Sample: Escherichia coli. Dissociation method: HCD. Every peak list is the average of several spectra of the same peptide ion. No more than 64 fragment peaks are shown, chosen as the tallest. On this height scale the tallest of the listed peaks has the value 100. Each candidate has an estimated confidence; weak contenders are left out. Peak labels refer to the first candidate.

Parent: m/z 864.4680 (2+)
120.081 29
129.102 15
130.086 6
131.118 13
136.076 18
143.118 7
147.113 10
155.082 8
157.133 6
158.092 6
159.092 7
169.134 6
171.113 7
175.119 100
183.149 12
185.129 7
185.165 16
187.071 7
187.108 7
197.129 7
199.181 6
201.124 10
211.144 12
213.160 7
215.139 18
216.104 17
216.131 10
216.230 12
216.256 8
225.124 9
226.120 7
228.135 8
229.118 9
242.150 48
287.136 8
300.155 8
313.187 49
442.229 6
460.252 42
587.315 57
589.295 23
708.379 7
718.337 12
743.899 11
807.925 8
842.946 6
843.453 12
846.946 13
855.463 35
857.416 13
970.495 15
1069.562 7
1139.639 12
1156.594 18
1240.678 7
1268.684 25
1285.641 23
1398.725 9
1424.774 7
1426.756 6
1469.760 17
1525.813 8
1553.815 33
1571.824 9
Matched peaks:
m/z 175.119: y_1
m/z 460.252: y_4
m/z 589.295: y_5
m/z 718.337: y_6
m/z 587.315: y_10++
m/z 708.379: y_12++
m/z 743.899: y_13++
m/z 807.925: y_14++
m/z 242.150: b_2
m/z 313.187: b_3
m/z 1139.639: b_10
m/z 1268.684: b_11
m/z 1424.774: b_13
m/z 1553.815: b_14
m/z 158.092: y_1-NH3
m/z 287.136: y_2-NH3
m/z 857.416: y_7-NH3
m/z 970.495: y_8-NH3
m/z 1069.562: y_9-NH3
m/z 1156.594: y_10-NH3
m/z 1285.641: y_11-NH3
m/z 1398.725: y_12-NH3
m/z 1469.760: y_13-NH3
m/z 225.124: b_2-NH3
m/z 1240.678: a_11
m/z 1525.813: a_14
m/z 855.463: precursor-H2O++
m/z 157.133: internal AI-CO
m/z 185.129: internal AI
m/z 185.165: internal VI-CO
m/z 187.071: internal EG
m/z 187.108: internal SV
m/z 201.124: internal VE-CO
m/z 213.160: internal VI
m/z 229.118: internal VE
m/z 442.229: internal QAIE
ID: LQAIESVIREEGVER
Confidence: secure, 99%
Competing matches: -
Elemental formula: C73H126N22O26
Theoretical neutral mass: 1726.9214 Da
Explained intensity: 70%
Bonds covered: 9 of 14
Protein's organism: Escherichia coli